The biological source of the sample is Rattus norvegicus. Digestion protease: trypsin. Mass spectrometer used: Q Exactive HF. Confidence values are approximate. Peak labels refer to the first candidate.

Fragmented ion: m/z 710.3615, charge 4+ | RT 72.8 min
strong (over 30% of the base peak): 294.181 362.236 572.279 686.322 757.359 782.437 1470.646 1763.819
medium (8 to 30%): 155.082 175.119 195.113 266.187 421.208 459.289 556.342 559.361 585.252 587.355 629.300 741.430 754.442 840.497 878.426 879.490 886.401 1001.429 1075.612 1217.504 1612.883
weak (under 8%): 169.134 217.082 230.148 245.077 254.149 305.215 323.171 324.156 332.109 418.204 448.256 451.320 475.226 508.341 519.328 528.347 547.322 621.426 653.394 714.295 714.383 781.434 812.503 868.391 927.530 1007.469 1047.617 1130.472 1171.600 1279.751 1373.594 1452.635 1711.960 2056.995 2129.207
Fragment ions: 155.082 = internal-PG; 175.119 = y1; 195.113 = internal-PP; 217.082 = internal-SE; 245.077 = internal-ED; 254.149 = internal-VPG; 294.181 = internal-PPV; 305.215 = tag ion; 324.156 = internal-PPE; 332.109 = internal-SED; 362.236 = b1; 418.204 = y4; 421.208 = internal-PPPE; 448.256 = internal-PPVPG; 459.289 = b2; 475.226 = y5; 528.347 = a3; 547.322 = internal-PPVPGV; 556.342 = b3; 572.279 = y6; 585.252 = internal-PGVSED; 587.355 = internal-PPVPPV; 629.300 = y7; 653.394 = b4; 686.322 = y8; 754.442 = a5; 757.359 = y9; 782.437 = b5; 868.391 = y10-18; 879.490 = b6; 886.401 = y10; 1001.429 = y11; 1047.617 = a8; 1075.612 = b8; 1130.472 = y12; 1217.504 = y13; 1373.594 = y15; 1452.635 = y16-18; 1470.646 = y16; 1763.819 = y19; 2056.995 = y22
Interpretation: [+304.2071]-GPPPEPPVPPVPGVSEDEAGGPGGADR (almost certain)
Modifications: a TMTpro tag on the N-terminus | Monoisotopic mass: 2837.4156 Da | Species: Rattus norvegicus | Observed mass: 2837.417 Da | Order taken from the database: P7-V8, P9-V11, G13-V14, G24-D26